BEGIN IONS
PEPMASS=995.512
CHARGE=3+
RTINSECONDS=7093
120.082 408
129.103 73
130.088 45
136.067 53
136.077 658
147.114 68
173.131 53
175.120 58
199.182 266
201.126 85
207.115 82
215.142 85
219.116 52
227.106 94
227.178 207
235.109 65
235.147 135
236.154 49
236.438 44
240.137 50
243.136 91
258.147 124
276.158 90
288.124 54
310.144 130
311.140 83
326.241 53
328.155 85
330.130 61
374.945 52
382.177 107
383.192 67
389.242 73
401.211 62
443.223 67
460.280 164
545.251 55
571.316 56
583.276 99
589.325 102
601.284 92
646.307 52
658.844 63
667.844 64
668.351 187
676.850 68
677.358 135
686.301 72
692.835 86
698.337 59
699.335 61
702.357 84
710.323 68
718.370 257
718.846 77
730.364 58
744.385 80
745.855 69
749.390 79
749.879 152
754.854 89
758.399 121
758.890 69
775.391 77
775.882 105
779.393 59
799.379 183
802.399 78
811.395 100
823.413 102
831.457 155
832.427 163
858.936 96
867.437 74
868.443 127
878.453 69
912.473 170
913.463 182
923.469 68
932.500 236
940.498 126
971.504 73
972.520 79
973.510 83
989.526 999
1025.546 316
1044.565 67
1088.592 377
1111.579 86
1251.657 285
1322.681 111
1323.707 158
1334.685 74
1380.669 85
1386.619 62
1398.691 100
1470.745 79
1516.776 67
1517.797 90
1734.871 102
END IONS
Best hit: ILTGEFNHIPETYFAYVGTIEEALEK
Match probability: 99%
Other possibilities: -
Bond coverage: 17 of 25 | Neutral mass: 2983.514 Da | Residues the ladder does not order: T3-H8, P10-E11, Y13-F14
Peak assignments:
ion	m/z
Imm-F	120.08
y1-H2O	129.10
y1-NH3	130.09
Imm-Y	136.08
y1	147.11
a2	199.18
AY-CO internal	207.12
LT internal	215.14
FA internal	219.12
PE internal	227.11
b2	227.18
AY internal	235.11
IE internal	243.14
y2-H2O	258.15
y2	276.16
PET-H2O internal	310.14
YF internal	311.14
PET internal	328.16
EEA internal	330.13
YFA internal	382.18
y3	389.24
y4	460.28
y5-H2O	571.32
y5	589.33
b12-H2O 2+	667.84
b12 2+	676.85
y6	718.37
b13-H2O 2+	749.39
b13-NH3 2+	749.88
b14-NH3 2+	823.41
y7	831.46
y15-NH3 2+	858.94
b15 2+	867.44
b8	912.47
y8	932.50
y9-H2O	971.50
y9	989.53
b9	1025.55
y10	1088.59
b11	1251.66
y12	1322.68
b12-H2O	1334.69

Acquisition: Digestion enzyme: trypsin. The instrument in this experiment was Orbitrap Fusion; ions were fragmented by HCD.